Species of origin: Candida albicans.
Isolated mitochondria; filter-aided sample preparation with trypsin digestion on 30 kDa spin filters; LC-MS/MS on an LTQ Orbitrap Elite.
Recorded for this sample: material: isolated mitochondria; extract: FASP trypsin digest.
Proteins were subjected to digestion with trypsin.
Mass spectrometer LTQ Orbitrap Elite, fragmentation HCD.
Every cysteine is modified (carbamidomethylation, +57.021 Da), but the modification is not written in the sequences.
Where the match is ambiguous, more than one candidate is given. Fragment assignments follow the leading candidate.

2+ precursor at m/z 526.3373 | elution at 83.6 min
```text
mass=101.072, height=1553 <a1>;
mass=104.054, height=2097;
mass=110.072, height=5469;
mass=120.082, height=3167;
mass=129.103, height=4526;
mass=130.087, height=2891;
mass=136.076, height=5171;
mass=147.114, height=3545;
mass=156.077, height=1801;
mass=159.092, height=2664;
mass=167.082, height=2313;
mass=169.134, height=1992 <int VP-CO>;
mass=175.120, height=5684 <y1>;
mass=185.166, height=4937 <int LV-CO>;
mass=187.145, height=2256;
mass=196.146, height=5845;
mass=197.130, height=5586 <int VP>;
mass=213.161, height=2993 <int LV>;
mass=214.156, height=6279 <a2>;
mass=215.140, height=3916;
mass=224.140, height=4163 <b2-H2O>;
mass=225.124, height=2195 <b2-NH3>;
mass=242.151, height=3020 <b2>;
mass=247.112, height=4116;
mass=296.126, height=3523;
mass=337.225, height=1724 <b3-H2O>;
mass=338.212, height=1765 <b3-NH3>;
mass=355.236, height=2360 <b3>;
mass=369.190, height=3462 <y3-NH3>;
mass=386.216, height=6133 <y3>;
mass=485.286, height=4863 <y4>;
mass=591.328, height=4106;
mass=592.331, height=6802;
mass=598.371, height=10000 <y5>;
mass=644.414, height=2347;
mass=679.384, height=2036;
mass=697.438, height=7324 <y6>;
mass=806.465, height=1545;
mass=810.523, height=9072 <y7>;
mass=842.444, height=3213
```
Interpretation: QLLVLVPNR
Probability: 99%
PTMs: none
Chemical formula: C48H86N14O12
Precursor mass error: +4.8 ppm
Bond coverage: 6 of 8
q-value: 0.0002
Protein's organism: Candida albicans
Order taken from the database: Q1-L2, P7-N8